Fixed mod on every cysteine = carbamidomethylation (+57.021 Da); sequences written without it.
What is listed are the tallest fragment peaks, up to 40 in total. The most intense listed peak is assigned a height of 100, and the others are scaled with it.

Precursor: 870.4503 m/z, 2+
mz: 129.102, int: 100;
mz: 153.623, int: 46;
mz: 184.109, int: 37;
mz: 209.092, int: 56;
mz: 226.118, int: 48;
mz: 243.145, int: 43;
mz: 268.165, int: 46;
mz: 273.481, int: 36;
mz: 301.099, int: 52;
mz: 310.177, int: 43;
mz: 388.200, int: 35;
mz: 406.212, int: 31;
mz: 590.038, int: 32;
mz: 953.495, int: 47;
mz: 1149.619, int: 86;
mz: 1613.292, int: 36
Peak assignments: 310.177: y2 +YK, 953.495: y8, 1149.619: y10 +PV, 243.145: b2 +NK, 406.212: b3 +Y, 129.102: y1-H2O, 226.118: b2-NH3, 388.200: b3-H2O, 268.165: int APV
Ranked matches:
#1 NKYNAPVAISEKDYK (very likely)
PTMs: none
Formula: C78H122N20O25
Error: -1.7 ppm
Neutral mass: 1738.886 Da

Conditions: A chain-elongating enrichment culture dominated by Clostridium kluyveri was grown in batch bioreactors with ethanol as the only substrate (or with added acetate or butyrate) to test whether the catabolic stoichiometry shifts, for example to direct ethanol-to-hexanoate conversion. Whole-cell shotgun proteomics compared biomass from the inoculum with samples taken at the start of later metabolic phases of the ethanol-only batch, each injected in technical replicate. Sample details: organism: Clostridium kluyveri-dominated enrichment culture; material: cell pellet; medium: mineral medium. The peptides come from proteins digested with trypsin. MS/MS on Q Exactive, fragmentation by HCD.